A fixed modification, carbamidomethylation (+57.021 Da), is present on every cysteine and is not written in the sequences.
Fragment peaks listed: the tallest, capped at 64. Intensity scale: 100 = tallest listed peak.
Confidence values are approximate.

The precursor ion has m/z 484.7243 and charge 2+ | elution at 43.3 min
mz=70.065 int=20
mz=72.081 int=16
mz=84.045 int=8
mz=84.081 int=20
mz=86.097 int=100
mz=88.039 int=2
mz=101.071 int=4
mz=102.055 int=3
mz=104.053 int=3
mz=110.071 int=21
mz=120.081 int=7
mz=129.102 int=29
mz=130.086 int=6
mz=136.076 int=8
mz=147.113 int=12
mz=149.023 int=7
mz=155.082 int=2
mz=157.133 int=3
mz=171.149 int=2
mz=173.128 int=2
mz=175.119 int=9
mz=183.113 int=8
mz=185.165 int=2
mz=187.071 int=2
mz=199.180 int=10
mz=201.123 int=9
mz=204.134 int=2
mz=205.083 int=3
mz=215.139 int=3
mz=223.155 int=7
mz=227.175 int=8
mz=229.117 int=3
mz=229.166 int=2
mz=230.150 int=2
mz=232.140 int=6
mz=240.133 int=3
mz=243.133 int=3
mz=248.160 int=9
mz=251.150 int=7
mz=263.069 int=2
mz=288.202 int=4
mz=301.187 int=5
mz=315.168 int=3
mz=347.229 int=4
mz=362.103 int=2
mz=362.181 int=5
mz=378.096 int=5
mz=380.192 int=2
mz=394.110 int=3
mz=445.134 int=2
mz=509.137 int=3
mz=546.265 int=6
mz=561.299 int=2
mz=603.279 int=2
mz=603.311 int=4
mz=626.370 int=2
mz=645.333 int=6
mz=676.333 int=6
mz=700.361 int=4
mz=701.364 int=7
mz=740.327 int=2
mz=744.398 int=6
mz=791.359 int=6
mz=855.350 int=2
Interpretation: LDDM(+15.99)MVTK, probability 55%; else LDDMM(+15.99)VTK, probability 45%
Localization is not certain.
Organism: Schistosoma mansoni; Measured neutral mass: 967.434 Da
Peak labels for the first candidate: 86.097 [immonium L/I] | 129.102 [y1-H2O] | 84.081 [immonium K-NH3] | 72.081 [immonium V] | 147.113 [y1] | 248.160 [y2] | 201.123 [a2] | 130.086 [y1-NH3] | 791.359 [y7-CH4SO] | 676.333 [y6-CH4SO] | 378.096 [internal DDM(+15.99)] | 347.229 [y3] | 104.053 [immonium M] | 394.110 [internal DM(+15.99)M] | 229.117 [b2] | 509.137 [internal DDM(+15.99)M] | 855.350 [y7] | 230.150 [y2-H2O] | 740.327 [y6] | 88.039 [immonium D]

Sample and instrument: The biological source of the sample is Schistosoma mansoni. enzyme=trypsin.